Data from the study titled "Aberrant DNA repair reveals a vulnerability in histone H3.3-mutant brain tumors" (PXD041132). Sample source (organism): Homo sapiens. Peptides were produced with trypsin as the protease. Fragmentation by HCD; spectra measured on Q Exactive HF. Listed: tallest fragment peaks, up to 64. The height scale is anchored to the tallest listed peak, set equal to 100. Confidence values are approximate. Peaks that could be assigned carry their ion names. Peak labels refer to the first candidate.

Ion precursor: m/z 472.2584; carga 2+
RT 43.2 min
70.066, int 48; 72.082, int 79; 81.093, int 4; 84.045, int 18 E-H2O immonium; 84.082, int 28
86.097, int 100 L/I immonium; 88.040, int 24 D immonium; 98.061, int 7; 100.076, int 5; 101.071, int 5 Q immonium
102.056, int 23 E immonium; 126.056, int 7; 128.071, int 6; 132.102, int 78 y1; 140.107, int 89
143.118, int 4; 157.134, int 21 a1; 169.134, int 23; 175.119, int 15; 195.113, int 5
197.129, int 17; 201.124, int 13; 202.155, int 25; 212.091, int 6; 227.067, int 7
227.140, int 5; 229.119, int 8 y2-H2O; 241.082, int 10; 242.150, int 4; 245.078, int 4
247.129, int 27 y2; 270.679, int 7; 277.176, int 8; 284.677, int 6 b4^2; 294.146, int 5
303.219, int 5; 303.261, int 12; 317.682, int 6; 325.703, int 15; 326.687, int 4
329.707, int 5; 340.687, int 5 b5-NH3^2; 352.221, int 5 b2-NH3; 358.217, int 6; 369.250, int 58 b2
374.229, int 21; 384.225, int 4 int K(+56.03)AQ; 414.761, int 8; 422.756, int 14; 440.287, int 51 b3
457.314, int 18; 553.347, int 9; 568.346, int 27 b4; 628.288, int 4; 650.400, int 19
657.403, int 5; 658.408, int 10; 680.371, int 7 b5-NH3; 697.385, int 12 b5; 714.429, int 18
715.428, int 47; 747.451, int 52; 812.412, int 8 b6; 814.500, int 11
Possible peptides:
1. K(+56.03)K(+56.03)AQEDL (prob. 75%)
2. (+56.03)-KK(+56.03)AQEDL (prob. 15%)
Protein match: Protein disulfide-isomerase A3 (PDIA3, P30101); Location: 499-505; Organism: Homo sapiens